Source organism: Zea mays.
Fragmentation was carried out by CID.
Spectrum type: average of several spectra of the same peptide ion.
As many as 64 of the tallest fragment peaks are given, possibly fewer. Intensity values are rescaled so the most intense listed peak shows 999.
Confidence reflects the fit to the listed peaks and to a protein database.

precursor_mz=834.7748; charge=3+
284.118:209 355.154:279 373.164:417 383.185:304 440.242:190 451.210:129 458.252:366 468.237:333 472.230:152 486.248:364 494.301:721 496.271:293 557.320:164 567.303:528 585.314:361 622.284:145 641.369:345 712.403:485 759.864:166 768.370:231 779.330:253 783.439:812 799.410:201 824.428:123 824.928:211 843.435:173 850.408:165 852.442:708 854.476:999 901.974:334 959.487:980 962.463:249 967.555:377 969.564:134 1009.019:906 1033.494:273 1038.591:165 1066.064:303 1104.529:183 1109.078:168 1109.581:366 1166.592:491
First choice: GIDSLVDVGGGHGGAATAIAAAFPHLK [very strong, 99%]
Calculated mass: 2501.3027 Da | Share of listed intensity explained: 76% | Residues whose order the peaks leave open: G1-I2, G9-T17, P24-K27
Peak labels: b4-H2O 355.154, b4 373.164, a5 458.252, b5-H2O 468.237, b5 486.248, y4 494.301, a6 557.320, b6-H2O 567.303, b6 585.314, y5 641.369, y6 712.403, b18++ 768.370, y7 783.439, b8 799.410, y19-H2O++ 843.435, y19++ 852.442, y8 854.476, y20++ 901.974, y21++ 959.487, y9 967.555, y22++ 1009.019, y10 1038.591, y24++ 1109.078, y24++ M+1 1109.581, y25++ 1166.592